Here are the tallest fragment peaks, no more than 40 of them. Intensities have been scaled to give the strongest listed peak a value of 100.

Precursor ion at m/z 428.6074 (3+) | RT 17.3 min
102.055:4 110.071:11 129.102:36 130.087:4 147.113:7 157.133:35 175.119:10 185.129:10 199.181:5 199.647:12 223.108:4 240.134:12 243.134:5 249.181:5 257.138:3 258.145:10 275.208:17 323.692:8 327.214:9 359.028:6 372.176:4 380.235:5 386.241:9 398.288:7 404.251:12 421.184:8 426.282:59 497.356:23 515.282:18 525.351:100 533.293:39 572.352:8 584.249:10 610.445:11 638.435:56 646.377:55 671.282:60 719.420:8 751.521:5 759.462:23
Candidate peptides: {"ARVVVLLEEKK": 0.99}
Chemical formula: C58H106N16O16
Calculated monoisotopic mass: 1282.7973 Da
Precursor error: +2.4 ppm
Share of listed intensity explained: 70%
Bond coverage: 8 of 10
Protein's organism: Akkermansia muciniphila
Neutral mass: 1282.800 Da
Order taken from the database: A1-V3
Peak assignments:
102.055  imm E
129.102  y1-H2O
130.087  y1-NH3
147.113  y1
243.134  int. LE
258.145  y4-H2O^2+
275.208  y2
323.692  y5^2+
327.214  b3
372.176  int. LEE
380.235  y6^2+
386.241  y3-H2O
398.288  a4
404.251  y3
426.282  b4
497.356  a5
515.282  y4-H2O
525.351  b5
533.293  y4
638.435  b6
646.377  y5
751.521  b7
759.462  y6

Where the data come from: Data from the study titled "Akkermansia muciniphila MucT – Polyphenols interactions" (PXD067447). Biological source: Akkermansia muciniphila ATCC BAA-835. Experimental condition: strain: MucT (ATCC BAA-835); material: cells; medium: basal medium; treatment: vehicle control; time: 21 h. The digestion used trypsin. The fragmentation method was HCD, and the measurements were made on Orbitrap Exploris 480.